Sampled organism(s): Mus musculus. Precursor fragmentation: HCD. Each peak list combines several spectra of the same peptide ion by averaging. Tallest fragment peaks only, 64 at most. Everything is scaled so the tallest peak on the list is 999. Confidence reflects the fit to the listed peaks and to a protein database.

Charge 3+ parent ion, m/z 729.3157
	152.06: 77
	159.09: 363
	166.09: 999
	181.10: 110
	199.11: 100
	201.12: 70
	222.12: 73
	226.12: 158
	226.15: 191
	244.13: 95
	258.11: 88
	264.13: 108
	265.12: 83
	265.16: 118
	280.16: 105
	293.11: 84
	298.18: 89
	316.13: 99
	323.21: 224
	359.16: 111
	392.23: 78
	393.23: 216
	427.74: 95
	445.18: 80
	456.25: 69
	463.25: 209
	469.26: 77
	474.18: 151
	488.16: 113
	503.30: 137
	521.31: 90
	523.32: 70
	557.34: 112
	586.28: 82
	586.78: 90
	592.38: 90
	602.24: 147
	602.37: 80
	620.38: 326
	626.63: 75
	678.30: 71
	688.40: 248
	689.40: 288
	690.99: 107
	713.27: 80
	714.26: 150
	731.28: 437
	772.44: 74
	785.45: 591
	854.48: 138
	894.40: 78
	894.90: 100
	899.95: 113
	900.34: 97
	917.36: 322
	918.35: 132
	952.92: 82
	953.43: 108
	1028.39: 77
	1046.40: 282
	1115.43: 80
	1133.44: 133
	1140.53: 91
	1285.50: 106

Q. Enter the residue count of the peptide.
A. Length: 18 residues.

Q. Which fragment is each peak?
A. 166.09 y1, 265.16 y2, 463.25 y4, 688.40 y6, 785.45 y7, 393.23 y7(2+), 1140.53 y10, 244.13 b2, 359.16 b3, 474.18 b4, 602.24 b5, 731.28 b6, 917.36 b7, 1046.40 b8, 1133.44 b9, 854.48 y8-H3PO4, 427.74 y8-H3PO4(2+), 226.12 b2-H2O, 293.11 b5-NH3(2+), 713.27 b6-H2O, 714.26 b6-NH3, 900.34 b7-NH3, 1028.39 b8-H2O, 1115.43 b9-H2O, 181.10 int(PT-H2O), 199.11 int(PT), 201.12 int(TV), 226.15 int(PK), 258.11 int(QE), 280.16 int(PTV-H2O), 298.18 int(PTV), 316.13 int(EW), 323.21 int(PPK), 488.16 int(DDQE), 521.31 int(PPKPT), 523.32 int(PKPTV), 620.38 int(PPKPTV), 159.09 W immonium, 918.35 b7 isotope

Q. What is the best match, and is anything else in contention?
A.
- DKDDQEWESTS[Phospho]PPKPTVF (confidence 0.98)